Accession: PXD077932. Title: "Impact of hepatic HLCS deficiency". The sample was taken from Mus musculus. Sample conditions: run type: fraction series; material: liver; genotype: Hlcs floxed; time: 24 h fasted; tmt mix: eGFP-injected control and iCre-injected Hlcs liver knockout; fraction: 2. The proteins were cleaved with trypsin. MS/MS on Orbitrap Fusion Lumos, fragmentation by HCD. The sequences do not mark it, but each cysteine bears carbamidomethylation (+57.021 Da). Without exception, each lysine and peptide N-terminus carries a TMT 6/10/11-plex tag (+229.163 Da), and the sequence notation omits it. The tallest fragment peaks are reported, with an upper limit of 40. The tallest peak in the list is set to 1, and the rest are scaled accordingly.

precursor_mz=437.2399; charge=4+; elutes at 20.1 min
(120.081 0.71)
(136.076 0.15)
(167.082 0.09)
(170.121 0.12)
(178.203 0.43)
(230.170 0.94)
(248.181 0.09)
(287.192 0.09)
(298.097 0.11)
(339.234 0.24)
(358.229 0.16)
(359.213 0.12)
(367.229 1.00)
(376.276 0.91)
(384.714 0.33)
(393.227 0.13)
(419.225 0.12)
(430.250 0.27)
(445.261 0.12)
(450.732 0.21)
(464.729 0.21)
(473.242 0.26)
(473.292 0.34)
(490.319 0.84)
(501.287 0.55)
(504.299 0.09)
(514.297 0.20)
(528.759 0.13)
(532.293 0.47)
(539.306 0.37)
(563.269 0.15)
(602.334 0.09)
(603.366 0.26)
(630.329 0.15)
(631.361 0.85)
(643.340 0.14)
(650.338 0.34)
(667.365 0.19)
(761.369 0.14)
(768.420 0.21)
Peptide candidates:
- GASSVHCQSLNK, probability 0.99
Chemical formula: C67[13C]8H126N20[15N]2O23S; Theoretical neutral mass: 1744.9296 Da; Neutral mass: 1744.930 Da
Peaks accounted for: tag ion 230.170, b1 287.192, b2 358.229, y1 376.276, b6(2+) 384.714, b3 445.261, b7(2+) 464.729, y2-NH3 473.292, y2 490.319, a4 504.299, b8(2+) 528.759, b4 532.293, b9-H2O(2+) 563.269, a5 603.366, b5 631.361, b6 768.420